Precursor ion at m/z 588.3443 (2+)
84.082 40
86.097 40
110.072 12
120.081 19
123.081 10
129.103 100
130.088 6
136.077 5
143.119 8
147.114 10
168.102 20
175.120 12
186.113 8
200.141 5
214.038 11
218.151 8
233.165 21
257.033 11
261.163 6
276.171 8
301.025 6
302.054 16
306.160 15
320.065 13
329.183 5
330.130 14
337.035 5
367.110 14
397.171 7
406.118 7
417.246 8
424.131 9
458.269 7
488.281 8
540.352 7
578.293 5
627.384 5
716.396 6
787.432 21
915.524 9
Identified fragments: y1 +K = 147.114, y2 +A = 218.151, y4 +AQ = 417.246, y5 +A = 488.281, y7 +EV = 716.396, y8 +A = 787.432, y9 +K = 915.524, y9++ = 458.269, b2 +IF = 261.163, y1-H2O = 129.103, y1-NH3 = 130.088, y2-H2O = 200.141, y3-NH3 = 329.183, a2 = 233.165, K-NH3 immonium = 84.082, L/I immonium = 86.097, F immonium = 120.081
Peptide matches:
1. IFKAEVAAQAK [near certain, 99%]
Modifications: none | Formula: C54H90N14O15 | Monoisotopic mass: 1174.6710 Da | Precursor mass error: +2.6 ppm | Bonds covered: 7 of 10 | Source protein: Lipoprotein LPP20-like domain-containing protein (NITMOv2_3175, A0A0K2GFE9) | Protein positions: 72-82

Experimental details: organism=Nitrospira moscoviensis. The sample: strain: M-1; genome: NZ_CP011801.1; material: cells; medium: NOB mineral salts medium with nitrite; setting: membrane bioreactor, steady state; extract: membrane protein fraction (DDM solubilised). Proteins were digested with trypsin. The instrument was Q Exactive.